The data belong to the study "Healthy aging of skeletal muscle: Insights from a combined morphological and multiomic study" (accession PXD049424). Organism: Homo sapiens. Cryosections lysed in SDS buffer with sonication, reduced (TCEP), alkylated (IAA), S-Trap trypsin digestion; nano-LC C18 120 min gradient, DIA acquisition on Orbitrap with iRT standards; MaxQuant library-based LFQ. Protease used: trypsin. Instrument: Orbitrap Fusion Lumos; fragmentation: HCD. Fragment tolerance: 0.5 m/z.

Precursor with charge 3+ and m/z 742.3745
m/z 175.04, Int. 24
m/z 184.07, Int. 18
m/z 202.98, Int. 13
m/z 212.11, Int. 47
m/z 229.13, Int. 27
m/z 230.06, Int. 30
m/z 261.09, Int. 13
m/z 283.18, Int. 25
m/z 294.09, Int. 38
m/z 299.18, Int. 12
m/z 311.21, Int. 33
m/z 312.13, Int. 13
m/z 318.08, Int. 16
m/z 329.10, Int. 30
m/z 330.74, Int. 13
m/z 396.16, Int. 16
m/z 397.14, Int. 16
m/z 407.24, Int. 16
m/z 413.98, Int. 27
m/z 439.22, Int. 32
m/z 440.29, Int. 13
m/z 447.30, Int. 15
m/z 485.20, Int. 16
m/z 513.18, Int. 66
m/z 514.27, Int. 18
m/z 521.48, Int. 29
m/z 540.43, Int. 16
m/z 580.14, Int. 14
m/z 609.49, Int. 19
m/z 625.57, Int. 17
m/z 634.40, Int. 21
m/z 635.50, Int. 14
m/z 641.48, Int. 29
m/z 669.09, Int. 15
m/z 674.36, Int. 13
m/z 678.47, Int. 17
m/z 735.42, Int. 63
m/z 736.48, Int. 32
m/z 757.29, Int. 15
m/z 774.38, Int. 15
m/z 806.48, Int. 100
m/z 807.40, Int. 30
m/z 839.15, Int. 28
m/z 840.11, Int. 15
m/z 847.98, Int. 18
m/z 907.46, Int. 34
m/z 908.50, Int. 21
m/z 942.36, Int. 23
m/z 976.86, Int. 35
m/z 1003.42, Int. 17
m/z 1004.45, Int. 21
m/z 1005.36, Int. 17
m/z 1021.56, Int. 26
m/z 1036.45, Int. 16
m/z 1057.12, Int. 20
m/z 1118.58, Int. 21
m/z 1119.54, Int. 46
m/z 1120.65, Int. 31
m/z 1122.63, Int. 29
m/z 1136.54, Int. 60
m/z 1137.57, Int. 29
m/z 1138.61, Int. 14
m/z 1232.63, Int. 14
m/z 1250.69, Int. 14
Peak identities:
mz,ion
175.04,a2+
202.98,b2+
261.09,y4++
294.09,y2+
396.16,b4-H2O+
407.24,y3+
485.20,a5+
513.18,b5+
514.27,b5+ 13C
625.57,y11++
634.40,y5+
735.42,y6+
736.48,y6+ 13C
806.48,y7+
807.40,y7+ 13C
907.46,y8+
908.50,y8+ 13C
1021.56,y9+
1118.58,y10-H2O+
1136.54,y10+
1137.57,y10+ 13C
1232.63,y11-NH3+
Proposed sequence: DSPNVQTSFLDNTATLNIFK - confident
Mods: none
Chemical formula: C98H153N25O34
Precursor mass error: +0.2 ppm
Protein: Titin (TTN, Q8WZ42)
Order not shown by the fragments: D1-S2, P3-V5, Q6-F9, F19-K20